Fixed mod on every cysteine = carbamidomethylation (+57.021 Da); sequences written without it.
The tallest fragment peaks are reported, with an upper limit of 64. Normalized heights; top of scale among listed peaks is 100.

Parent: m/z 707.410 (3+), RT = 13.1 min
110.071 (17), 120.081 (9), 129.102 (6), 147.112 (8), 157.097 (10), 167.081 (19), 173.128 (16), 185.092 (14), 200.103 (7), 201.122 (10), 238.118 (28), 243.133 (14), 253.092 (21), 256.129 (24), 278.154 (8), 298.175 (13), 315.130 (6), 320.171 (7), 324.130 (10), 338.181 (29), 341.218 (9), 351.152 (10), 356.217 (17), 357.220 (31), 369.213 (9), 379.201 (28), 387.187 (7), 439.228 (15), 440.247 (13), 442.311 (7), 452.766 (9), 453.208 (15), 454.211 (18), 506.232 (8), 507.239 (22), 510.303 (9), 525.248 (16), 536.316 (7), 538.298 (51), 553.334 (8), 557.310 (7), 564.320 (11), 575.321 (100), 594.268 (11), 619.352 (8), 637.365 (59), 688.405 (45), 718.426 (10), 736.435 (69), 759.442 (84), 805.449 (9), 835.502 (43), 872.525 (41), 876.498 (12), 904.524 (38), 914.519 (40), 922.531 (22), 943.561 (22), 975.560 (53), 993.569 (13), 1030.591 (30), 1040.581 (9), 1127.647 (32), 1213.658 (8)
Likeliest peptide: TVTHVVVVSAPSAIALPVTMK (prob. 0.50) or TVTHVVVVSAPSALALPVTMK (prob. 0.50)
The sequence fits with Ile and with Leu.
Fragment ions under the best match:
- y1, 147.112
- y2, 278.154
- y3, 379.201
- y5, 575.321
- y6, 688.405
- y7, 759.442
- y8, 872.525
- y9, 943.561
- y10, 1030.591
- y11, 1127.647
- y11(2+), 564.320
- b2, 201.122
- b4, 439.228
- b5, 538.298
- b6, 637.365
- b7, 736.435
- b8, 835.502
- b9, 922.531
- b10, 993.569
- y1-H2O, 129.102
- y5-H2O, 557.310
- b6-H2O, 619.352
- b7-H2O, 718.426
- b9-H2O, 904.524
- b9-H2O(2+), 452.766
- b10-H2O, 975.560
- a2, 173.128
- a5, 510.303
- PS-CO internal, 157.097
- PS-H2O internal, 167.081
- PS internal, 185.092
- SAP-H2O internal, 238.118
- SAP internal, 256.129
- PVT internal, 298.175
- VTH-H2O internal, 320.171
- VTH internal, 338.181
- PSAI internal, 369.213
- PSAIA internal, 440.247
- PSAIAL internal, 553.334
- imm. H, 110.071

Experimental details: Protein digestion was performed with trypsin. MS/MS acquired on Orbitrap Fusion Lumos.